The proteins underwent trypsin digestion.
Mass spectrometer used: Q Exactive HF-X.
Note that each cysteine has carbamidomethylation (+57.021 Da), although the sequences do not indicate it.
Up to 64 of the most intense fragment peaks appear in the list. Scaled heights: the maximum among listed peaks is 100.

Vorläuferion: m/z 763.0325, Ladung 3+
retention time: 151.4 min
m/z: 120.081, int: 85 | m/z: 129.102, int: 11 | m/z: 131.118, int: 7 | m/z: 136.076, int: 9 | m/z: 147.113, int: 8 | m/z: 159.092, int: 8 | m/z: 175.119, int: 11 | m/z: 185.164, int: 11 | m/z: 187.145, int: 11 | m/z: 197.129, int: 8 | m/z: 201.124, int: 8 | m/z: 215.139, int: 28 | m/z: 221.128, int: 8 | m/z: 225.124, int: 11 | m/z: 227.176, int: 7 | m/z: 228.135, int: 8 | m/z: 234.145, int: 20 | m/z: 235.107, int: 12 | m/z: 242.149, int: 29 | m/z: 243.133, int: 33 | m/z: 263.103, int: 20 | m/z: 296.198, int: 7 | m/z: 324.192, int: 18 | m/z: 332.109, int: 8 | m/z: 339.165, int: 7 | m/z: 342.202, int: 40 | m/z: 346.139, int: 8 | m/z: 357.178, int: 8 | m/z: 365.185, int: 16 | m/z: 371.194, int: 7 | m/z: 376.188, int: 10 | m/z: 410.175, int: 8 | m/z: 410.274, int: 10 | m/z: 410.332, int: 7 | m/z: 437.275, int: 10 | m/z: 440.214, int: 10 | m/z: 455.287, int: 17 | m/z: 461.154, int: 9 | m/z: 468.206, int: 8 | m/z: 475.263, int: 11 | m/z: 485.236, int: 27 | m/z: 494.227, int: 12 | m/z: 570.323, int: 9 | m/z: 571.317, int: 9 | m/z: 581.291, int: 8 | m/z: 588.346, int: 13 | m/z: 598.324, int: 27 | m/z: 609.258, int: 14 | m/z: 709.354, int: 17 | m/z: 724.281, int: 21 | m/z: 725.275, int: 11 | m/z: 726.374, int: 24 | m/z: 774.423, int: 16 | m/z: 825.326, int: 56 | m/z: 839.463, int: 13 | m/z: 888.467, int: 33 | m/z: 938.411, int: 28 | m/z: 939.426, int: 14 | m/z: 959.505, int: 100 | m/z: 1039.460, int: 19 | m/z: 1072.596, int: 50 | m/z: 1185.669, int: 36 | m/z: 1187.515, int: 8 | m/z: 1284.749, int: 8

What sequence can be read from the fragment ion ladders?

Precursor neutral mass is 2286.076 Da (m/z 763.0325, charge state 3+).

The y series is read from the C-terminus and starts from water plus a proton (19.018):
y1 147.113: +128.095 = K
y2 234.145: +87.032 = S
y3 365.185: +131.040 = M
y4 494.227: +129.042 = E
y5 609.258: +115.031 = D
y6 724.281: +115.023 = D
y7 825.326: +101.045 = T
y8 938.411: +113.085 = L/I
y9 1039.460: +101.049 = T
Interval from the last y ion to the full peptide (MH+): 1247.62 = a stretch of undetermined residues

b ions: N-terminus first, starting mass one proton (1.007):
b2 242.149: +241.142 = a gap that could be L/I + Q
b3 371.194: +129.045 = E
b4 485.236: +114.042 = N
b5 598.324: +113.088 = L/I
b6 726.374: +128.050 = Q
b7 839.463: +113.089 = L/I

Between the cleavages of b 839.463 and y 1039.460, by the precursor mass: 409.17 = a stretch of undetermined residues

Partial sequence: (241.142 Da)ENLQL(409.17 Da)TLTDDEMSK. Any L could be I.

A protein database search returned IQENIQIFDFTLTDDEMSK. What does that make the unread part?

241.142 = IQ (calculated 241.143)
409.17 = FDF (calculated 409.164)
Whole peptide: calculated 2286.073 Da, measured 2286.076.

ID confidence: firm, 99%
Labelled peaks:
120.081: imm. F
129.102: y1-H2O+
147.113: y1+
225.124: b2-NH3+
234.145: y2+
242.149: b2+
332.109: internal TDD
339.165: internal ENI-H2O
357.178: internal ENI
365.185: y3+
371.194: b3+
376.188: internal IFD
461.154: internal TDDE
468.206: b4-NH3+
485.236: b4+
494.227: y4+
570.323: a5+
581.291: b5-NH3+
598.324: b5+
609.258: y5+
709.354: b6-NH3+
724.281: y6+
726.374: b6+
825.326: y7+
839.463: b7+
938.411: y8+
1039.460: y9+